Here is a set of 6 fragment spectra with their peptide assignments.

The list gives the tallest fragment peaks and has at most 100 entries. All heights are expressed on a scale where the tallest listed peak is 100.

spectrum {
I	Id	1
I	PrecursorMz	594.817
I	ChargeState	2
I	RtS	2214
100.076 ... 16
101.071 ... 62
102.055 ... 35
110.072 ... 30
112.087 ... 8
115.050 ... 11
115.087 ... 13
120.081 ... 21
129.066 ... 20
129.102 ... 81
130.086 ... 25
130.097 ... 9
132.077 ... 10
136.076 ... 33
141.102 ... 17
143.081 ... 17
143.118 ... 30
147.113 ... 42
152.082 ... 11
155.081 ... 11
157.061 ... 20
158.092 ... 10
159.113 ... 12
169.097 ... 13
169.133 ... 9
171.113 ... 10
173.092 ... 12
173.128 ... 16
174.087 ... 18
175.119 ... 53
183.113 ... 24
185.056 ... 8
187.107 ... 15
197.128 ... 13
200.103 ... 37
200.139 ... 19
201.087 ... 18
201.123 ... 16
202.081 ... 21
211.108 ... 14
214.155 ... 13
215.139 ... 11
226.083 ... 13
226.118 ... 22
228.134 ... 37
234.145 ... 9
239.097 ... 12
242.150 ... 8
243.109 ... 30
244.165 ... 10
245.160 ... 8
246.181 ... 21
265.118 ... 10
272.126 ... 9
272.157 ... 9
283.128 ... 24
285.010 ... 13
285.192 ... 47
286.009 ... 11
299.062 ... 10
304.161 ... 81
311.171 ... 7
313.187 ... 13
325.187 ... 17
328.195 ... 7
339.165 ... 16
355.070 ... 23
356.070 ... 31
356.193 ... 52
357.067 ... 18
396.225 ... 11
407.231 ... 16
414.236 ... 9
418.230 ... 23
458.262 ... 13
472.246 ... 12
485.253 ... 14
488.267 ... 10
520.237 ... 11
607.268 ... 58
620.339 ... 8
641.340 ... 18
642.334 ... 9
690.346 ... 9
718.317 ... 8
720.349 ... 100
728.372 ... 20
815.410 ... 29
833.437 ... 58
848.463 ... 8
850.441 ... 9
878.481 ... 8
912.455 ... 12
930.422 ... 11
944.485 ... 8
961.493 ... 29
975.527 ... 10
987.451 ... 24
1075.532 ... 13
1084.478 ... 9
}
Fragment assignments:
* 175.119 = y1
* 304.161 = y2
* 520.237 = y4
* 607.268 = y5
* 720.349 = y6
* 833.437 = y7
* 961.493 = y8
* 1075.532 = y9
* 228.134 = b2
* 356.193 = b3
* 158.092 = y1-NH3
* 472.246 = y8-H2O^2
* 211.108 = b2-NH3
* 339.165 = b3-NH3
* 200.139 = a2
* 328.195 = a3
* 101.071 = imm(Q)
* 102.055 = imm(E)
* 112.087 = imm(R-NH3)
Putative peptide: INQILSTDER - 0.99
Calculated mass: 1187.6146 Da; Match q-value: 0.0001; Residues whose order the peaks leave open: T7-D8

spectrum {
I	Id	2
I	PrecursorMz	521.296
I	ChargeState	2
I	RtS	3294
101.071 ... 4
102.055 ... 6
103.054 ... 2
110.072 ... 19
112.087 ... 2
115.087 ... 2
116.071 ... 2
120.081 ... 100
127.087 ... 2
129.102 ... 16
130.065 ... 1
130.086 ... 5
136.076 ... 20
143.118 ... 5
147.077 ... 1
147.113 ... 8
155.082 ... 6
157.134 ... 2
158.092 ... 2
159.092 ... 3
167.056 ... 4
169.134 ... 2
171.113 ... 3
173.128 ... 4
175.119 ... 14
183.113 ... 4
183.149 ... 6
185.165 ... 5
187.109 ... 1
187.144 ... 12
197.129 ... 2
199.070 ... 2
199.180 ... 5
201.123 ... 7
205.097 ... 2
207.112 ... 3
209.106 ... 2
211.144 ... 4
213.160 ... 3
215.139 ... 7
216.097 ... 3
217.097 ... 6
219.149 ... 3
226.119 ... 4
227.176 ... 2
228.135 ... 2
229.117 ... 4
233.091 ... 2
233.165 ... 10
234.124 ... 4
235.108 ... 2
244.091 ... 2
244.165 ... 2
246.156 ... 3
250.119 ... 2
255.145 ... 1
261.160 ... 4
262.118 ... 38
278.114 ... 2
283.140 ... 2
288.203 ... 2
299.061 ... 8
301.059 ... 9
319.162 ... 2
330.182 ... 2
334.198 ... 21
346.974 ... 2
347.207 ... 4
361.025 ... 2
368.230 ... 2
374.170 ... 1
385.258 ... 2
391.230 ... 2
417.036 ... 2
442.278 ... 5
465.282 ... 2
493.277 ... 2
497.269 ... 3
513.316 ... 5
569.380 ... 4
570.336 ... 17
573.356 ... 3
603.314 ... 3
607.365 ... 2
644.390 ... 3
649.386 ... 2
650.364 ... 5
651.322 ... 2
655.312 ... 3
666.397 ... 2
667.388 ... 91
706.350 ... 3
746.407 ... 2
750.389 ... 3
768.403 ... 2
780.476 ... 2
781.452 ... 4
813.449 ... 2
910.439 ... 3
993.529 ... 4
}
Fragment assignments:
* 175.119 = y1
* 288.203 = y2
* 385.258 = y3
* 442.278 = y4
* 513.316 = y5
* 570.336 = y6
* 667.388 = y7
* 334.198 = y7^2
* 780.476 = y8
* 262.118 = b3
* 158.092 = y1-NH3
* 368.230 = y3-NH3
* 650.364 = y7-NH3
* 234.124 = a3
* 127.087 = PG-CO internal
* 155.082 = PG internal
* 183.149 = LP-CO internal
* 205.097 = GF internal
* 211.144 = LP internal
* 226.119 = PGA internal
* 233.165 = FL-CO internal
* 261.160 = FL internal
* 283.140 = PGAG internal
* 493.277 = PGAGPL internal
* 112.087 = imm(R-NH3)
* 120.081 = imm(F)
Putative peptide: GGFLPGAGPLR - 0.99
Calculated mass: 1040.5767 Da; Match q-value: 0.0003; Organism: Drosophila melanogaster; Residues whose order the peaks leave open: G1-F3

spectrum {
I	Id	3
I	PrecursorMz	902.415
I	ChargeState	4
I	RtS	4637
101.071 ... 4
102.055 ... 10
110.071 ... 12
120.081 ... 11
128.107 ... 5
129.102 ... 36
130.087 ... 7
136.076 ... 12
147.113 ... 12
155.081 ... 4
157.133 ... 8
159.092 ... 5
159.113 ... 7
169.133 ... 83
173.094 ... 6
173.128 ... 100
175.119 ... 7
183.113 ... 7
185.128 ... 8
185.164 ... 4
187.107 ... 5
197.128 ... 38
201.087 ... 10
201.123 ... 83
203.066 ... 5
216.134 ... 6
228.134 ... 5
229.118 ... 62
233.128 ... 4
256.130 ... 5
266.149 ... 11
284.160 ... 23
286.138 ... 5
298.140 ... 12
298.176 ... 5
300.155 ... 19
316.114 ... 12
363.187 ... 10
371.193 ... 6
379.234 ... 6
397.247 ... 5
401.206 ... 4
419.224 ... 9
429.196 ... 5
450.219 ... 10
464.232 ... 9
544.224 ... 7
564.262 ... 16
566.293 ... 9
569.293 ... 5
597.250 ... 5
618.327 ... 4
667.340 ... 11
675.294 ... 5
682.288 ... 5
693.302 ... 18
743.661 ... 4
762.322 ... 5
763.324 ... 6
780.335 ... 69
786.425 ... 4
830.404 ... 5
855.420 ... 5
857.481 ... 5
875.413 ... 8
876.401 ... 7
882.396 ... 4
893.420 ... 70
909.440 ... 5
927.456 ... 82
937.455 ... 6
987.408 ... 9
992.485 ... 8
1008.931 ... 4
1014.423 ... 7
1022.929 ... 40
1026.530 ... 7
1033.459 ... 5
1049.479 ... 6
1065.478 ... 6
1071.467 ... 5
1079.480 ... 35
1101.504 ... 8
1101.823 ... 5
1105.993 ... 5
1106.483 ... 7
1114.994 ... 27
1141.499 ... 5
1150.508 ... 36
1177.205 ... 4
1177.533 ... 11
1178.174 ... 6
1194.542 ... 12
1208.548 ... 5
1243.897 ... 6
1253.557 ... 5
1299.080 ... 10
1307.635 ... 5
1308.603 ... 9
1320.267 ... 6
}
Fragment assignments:
* 147.113 = y1
* 363.187 = y3
* 450.219 = y4
* 564.262 = y5
* 693.302 = y6
* 780.335 = y7
* 893.420 = y8
* 992.485 = y9
* 1194.542 = y11
* 1307.635 = y12
* 618.327 = b6
* 987.408 = b17^2
* 1022.929 = b18^2
* 682.288 = b18^3
* 1114.994 = b20^2
* 743.661 = b20^3
* 1150.508 = b21^2
* 129.102 = y1-H2O
* 130.087 = y1-NH3
* 173.094 = y3-H2O^2
* 762.322 = y7-H2O
* 875.413 = y8-H2O
* 876.401 = y8-NH3
* 1014.423 = b18-NH3^2
* 1105.993 = b20-H2O^2
* 1106.483 = b20-NH3^2
* 1141.499 = b21-H2O^2
* 1299.080 = b24-H2O^2
* 256.130 = PGT internal
* 300.155 = DAI internal
* 371.193 = DAIA internal
* 597.250 = PGTPED internal
* 101.071 = imm(Q)
* 102.055 = imm(E)
* 110.071 = imm(H)
* 120.081 = imm(F)
Putative peptide: FSKPGTPEDNFEQEHDDAIAALDSVLSENSSEK - 0.98
Calculated mass: 3605.6282 Da; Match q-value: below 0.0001; Organism: Drosophila melanogaster; Residues whose order the peaks leave open: F1-T6, P7-D17, I19-A20, D23-S24, S31-E32

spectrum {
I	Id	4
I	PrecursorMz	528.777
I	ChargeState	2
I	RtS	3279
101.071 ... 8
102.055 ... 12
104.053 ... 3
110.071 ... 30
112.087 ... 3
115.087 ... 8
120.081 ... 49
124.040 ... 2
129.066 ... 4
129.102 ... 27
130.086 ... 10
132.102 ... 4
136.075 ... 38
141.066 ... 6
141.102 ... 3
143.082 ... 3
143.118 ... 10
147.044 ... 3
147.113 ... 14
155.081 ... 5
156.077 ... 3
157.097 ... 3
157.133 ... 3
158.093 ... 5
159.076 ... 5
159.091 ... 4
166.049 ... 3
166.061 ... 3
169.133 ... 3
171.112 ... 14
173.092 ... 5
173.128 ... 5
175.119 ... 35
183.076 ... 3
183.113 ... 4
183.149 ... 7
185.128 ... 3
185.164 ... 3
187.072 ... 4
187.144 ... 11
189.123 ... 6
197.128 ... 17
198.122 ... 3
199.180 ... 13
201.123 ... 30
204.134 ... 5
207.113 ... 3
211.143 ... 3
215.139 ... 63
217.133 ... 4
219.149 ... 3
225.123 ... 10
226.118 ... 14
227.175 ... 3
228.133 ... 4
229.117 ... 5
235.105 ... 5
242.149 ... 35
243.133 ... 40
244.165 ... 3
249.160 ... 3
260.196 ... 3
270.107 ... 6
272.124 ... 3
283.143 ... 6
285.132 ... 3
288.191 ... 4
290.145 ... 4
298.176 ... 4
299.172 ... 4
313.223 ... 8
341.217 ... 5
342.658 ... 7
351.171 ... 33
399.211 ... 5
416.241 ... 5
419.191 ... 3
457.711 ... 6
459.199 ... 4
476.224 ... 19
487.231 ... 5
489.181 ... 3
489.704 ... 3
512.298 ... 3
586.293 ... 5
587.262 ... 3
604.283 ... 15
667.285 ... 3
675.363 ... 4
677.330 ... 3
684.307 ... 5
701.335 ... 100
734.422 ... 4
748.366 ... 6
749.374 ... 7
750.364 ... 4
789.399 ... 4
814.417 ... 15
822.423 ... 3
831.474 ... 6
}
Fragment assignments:
* 175.119 = y1
* 290.145 = y2
* 476.224 = y3
* 604.283 = y4
* 701.335 = y5
* 351.171 = y5^2
* 814.417 = y6
* 243.133 = b2
* 158.093 = y1-NH3
* 459.199 = y3-NH3
* 684.307 = y5-NH3
* 342.658 = y5-NH3^2
* 225.123 = b2-H2O
* 102.055 = a1
* 215.139 = a2
* 101.071 = imm(Q)
* 112.087 = imm(R-NH3)
* 159.091 = imm(W)
Putative peptide: ELLPQWDR - 0.99
Calculated mass: 1055.5400 Da; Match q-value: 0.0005; Organism: Drosophila melanogaster; Residues whose order the peaks leave open: E1-L2

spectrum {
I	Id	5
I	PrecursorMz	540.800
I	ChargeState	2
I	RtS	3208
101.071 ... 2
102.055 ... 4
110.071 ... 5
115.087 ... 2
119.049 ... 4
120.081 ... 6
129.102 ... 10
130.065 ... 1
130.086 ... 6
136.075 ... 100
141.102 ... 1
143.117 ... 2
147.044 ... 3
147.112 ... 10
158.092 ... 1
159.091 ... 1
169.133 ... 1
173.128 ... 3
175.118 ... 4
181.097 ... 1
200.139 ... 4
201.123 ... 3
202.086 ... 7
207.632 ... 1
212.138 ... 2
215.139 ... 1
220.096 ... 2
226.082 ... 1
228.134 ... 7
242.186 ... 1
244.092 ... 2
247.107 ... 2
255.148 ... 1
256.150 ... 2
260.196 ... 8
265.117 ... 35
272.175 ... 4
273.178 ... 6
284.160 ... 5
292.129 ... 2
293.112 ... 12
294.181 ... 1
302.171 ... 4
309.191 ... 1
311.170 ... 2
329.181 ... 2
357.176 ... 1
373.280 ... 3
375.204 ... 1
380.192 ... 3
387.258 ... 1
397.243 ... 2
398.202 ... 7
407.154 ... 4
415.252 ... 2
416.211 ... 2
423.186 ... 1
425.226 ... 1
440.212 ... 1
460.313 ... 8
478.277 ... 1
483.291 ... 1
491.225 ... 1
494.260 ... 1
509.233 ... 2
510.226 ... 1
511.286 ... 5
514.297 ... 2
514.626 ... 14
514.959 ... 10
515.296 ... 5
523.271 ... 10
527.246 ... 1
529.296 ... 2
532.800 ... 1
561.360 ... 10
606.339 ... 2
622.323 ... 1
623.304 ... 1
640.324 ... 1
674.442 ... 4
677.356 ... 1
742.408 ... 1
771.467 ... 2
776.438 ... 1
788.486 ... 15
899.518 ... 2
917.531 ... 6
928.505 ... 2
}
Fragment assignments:
* 147.112 = y1
* 260.196 = y2
* 373.280 = y3
* 460.313 = y4
* 561.360 = y5
* 674.442 = y6
* 788.486 = y7
* 917.531 = y8
* 293.112 = b2
* 407.154 = b3
* 129.102 = y1-H2O
* 130.086 = y1-NH3
* 242.186 = y2-H2O
* 272.175 = y5-H2O^2
* 771.467 = y7-NH3
* 899.518 = y8-H2O
* 265.117 = a2
* 173.128 = SI-CO internal
* 200.139 = NL-CO internal
* 201.123 = SI internal
* 215.139 = LT internal
* 226.082 = EN-H2O internal
* 228.134 = NL internal
* 244.092 = EN internal
* 284.160 = LTS-H2O internal
* 302.171 = LTS internal
* 311.170 = NLT-H2O internal
* 329.181 = NLT internal
* 357.176 = ENL internal
* 415.252 = LTSI internal
* 416.211 = NLTS internal
* 102.055 = imm(E)
* 136.075 = imm(Y)
Putative peptide: YENLTSIIK - 0.99
Calculated mass: 1079.5863 Da; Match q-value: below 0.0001; Organism: Drosophila melanogaster; Residues whose order the peaks leave open: none

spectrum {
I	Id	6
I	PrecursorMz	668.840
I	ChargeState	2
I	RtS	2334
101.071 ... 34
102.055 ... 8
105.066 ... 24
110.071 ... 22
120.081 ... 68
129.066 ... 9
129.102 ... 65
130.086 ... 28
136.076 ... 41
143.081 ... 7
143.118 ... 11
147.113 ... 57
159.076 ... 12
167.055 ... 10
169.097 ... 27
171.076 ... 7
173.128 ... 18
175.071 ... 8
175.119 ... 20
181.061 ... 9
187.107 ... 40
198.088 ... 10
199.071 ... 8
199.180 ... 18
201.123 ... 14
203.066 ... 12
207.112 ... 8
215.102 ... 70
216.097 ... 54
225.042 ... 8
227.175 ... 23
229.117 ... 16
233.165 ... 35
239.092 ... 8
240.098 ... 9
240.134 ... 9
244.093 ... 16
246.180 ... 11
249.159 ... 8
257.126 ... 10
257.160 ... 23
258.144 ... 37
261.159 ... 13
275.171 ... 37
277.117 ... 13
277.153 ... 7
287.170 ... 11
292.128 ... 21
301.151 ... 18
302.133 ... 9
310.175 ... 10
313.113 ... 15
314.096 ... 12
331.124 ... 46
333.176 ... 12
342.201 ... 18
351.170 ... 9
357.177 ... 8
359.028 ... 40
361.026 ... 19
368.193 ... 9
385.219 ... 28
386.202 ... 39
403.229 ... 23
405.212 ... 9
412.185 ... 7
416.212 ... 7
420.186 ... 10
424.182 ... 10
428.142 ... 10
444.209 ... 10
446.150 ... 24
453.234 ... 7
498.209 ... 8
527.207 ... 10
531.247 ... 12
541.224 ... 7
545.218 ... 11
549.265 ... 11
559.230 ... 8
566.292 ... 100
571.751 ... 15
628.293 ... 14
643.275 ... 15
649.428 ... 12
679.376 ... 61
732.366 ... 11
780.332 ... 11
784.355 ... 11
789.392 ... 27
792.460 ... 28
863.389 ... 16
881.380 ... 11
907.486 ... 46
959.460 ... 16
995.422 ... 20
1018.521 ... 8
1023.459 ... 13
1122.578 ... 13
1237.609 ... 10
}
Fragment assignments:
* 147.113 = y1
* 275.171 = y2
* 403.229 = y3
* 566.292 = y4
* 679.376 = y5
* 792.460 = y6
* 907.486 = y7
* 1122.578 = y9
* 1237.609 = y10
* 215.102 = b2
* 302.133 = b3
* 545.218 = b5
* 129.102 = y1-H2O
* 130.086 = y1-NH3
* 257.160 = y2-H2O
* 258.144 = y2-NH3
* 385.219 = y3-H2O
* 386.202 = y3-NH3
* 549.265 = y4-NH3
* 1018.521 = y8-NH3
* 412.185 = b4-H2O
* 527.207 = b5-H2O
* 187.107 = a2
* 313.113 = DSQ-H2O internal
* 331.124 = DSQ internal
* 342.201 = DII internal
* 357.177 = QDI internal
* 405.212 = IYQ internal
* 420.186 = YQQ internal
* 444.209 = SQDI internal
* 446.150 = DSQD internal
* 101.071 = imm(Q)
* 136.076 = imm(Y)
Putative peptide: VDSQDIIYQQK - 0.99
Calculated mass: 1335.6670 Da; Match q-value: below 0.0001; Organism: Drosophila melanogaster; Residues whose order the peaks leave open: none

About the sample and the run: Organism of origin: Drosophila melanogaster. Digestion protease: trypsin. Fragmentation: HCD; instrument: Q Exactive.